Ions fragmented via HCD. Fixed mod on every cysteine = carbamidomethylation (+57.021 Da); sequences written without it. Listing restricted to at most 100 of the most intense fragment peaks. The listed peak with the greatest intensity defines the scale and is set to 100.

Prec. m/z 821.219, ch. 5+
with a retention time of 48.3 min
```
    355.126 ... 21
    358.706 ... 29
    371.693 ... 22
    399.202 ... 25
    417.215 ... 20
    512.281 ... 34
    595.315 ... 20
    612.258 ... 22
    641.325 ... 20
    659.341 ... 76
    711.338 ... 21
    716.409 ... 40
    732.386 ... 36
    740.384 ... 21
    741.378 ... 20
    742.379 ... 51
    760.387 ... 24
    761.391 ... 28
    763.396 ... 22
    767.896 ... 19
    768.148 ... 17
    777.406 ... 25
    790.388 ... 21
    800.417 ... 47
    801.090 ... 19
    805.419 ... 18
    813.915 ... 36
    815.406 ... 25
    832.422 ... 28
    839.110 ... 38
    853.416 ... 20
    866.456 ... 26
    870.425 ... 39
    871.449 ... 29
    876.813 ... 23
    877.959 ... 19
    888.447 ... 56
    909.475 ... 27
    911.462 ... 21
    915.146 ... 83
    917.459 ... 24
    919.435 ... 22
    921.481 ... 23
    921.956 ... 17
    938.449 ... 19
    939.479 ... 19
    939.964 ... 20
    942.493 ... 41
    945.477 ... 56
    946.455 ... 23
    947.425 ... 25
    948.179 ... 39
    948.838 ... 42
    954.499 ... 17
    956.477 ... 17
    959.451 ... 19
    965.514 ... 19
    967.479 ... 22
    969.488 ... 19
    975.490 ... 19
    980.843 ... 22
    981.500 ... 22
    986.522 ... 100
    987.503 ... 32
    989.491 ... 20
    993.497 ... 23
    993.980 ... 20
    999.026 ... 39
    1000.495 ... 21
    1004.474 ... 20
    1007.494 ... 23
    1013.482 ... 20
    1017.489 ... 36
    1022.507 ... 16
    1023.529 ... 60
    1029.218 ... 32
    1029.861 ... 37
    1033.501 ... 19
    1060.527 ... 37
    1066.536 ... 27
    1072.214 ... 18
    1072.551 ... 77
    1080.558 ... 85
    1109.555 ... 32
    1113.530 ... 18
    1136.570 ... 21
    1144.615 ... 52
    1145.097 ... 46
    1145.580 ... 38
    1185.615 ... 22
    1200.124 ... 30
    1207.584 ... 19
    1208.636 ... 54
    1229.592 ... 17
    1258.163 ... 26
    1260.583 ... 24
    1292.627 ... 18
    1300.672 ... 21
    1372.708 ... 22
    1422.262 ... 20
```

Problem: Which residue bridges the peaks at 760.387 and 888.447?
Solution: The step is 128.060; glutamine (Q) has residue mass 128.059 and matches it.

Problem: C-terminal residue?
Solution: Lysine [K].

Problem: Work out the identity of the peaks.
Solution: 358.706 y6++; 399.202 b4-H2O; 417.215 b4; 512.281 b5-H2O; 641.325 b6-H2O; 659.341 b6; 716.409 y6; 732.386 y12++; 742.379 b7-H2O; 760.387 b7; 763.396 y18+++; 813.915 y13++; 839.110 y20+++; 870.425 b8-H2O; 876.813 y21+++; 877.959 y14++; 888.447 b8; 915.146 y22+++; 942.493 y15++; 945.477 y8; 948.179 y23+++; 986.522 y24+++; 989.491 a9; 999.026 y16++; 1017.489 b9; 1029.218 y25+++; 1072.214 y26+++; 1080.558 y17++; 1144.615 y18++; 1200.124 y19-NH3++; 1208.636 y19++; 1258.163 y20++; 1260.583 b11; 1300.672 y11

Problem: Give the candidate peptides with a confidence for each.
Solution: FPATLETQEQDVDLVQKYLEKYYNLKNDGRQVEK (high)

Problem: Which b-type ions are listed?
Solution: b4, b6, b7, b8, b9 and b11.

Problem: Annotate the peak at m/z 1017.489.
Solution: m/z 1017.489 is assigned as b9, that is, the first 9 residues (FPATLETQE), charge 1+.

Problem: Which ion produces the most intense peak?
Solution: At m/z 986.522 the ion is y24+++, which denotes the last 24 residues (DVDLVQKYLEKYYNLKNDGRQVEK), charge 3+.